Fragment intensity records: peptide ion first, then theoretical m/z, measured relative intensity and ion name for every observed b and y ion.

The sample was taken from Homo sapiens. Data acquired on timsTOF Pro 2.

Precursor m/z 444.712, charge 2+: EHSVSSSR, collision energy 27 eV
(267.109,18) = b2
(349.183,13) = y3
(354.141,17) = b3
(436.215,40) = y4
(535.283,15) = y5
(622.315,100) = y6
(759.374,13) = y7

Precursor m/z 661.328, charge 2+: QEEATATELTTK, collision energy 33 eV
(248.160,55) = y2
(258.108,43) = b2
(349.208,57) = y3
(387.151,51) = b3
(458.188,10) = b4
(462.292,68) = y4
(591.335,28) = y5
(692.383,21) = y6
(763.420,100) = y7
(860.363,10) = b8
(864.467,60) = y8
(935.504,52) = y9
(1064.547,26) = y10
(1175.543,21) = b11

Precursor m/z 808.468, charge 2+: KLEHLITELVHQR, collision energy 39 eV
(242.186,69) = b2
(303.178,56) = y2
(371.229,53) = b3
(440.236,44) = y3
(508.288,78) = b4
(539.305,100) = y4
(621.372,73) = b5
(652.389,22) = y5
(734.456,22) = b6
(781.432,45) = y6
(835.504,47) = b7
(882.479,100) = y7
(964.546,80) = b8
(995.563,76) = y8

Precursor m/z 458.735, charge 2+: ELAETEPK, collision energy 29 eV
(243.134,24) = b2
(244.166,35) = y2
(314.171,76) = b3
(373.208,100) = y3
(443.214,16) = b4
(474.256,56) = y4
(603.298,24) = y5
(674.336,100) = y6

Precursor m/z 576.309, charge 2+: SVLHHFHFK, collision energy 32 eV
(294.181,21) = y2
(431.240,67) = y3
(437.251,71) = b4
(574.310,40) = b5
(578.309,100) = y4
(715.367,36) = y5
(721.378,19) = b6
(852.426,46) = y6

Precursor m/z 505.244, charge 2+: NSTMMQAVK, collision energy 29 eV
(246.181,32) = y2
(303.130,7) = b3
(317.218,20) = y3
(434.170,29) = b4
(445.277,61) = y4
(565.211,6) = b5
(576.317,81) = y5
(693.269,14) = b6
(707.358,100) = y6
(764.307,20) = b7
(808.406,57) = y7
(895.438,29) = y8

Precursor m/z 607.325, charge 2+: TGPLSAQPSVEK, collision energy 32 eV
(256.129,5) = b3
(276.155,30) = y2
(369.213,17) = b4
(375.224,5) = y3
(456.245,30) = b5
(462.256,33) = y4
(527.282,22) = b6
(559.309,100) = y5
(655.341,15) = b7
(687.367,26) = y6
(758.404,19) = y7
(845.436,50) = y8
(958.520,14) = y9
(1055.573,5) = y10

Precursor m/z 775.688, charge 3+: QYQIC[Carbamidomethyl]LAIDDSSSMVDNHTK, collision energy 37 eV
(292.129,77) = b2
(385.219,63) = y3
(420.188,41) = b3
(422.703,61) = y7++
(466.219,93) = y8++
(499.262,59) = y4
(509.735,64) = y9++
(533.272,69) = b4
(553.251,36) = y10++
(614.289,30) = y5
(668.278,100) = y12++
(693.302,14) = b5
(713.358,100) = y6
(724.820,64) = y13++
(760.338,46) = y14++
(806.387,36) = b6
(816.880,67) = y15++
(844.398,14) = y7
(877.424,69) = b7
(896.896,96) = y16++
(931.430,33) = y8
(953.438,66) = y17++
(990.508,71) = b8
(1017.467,73) = y18++
(1018.462,37) = y9
(1105.494,80) = y10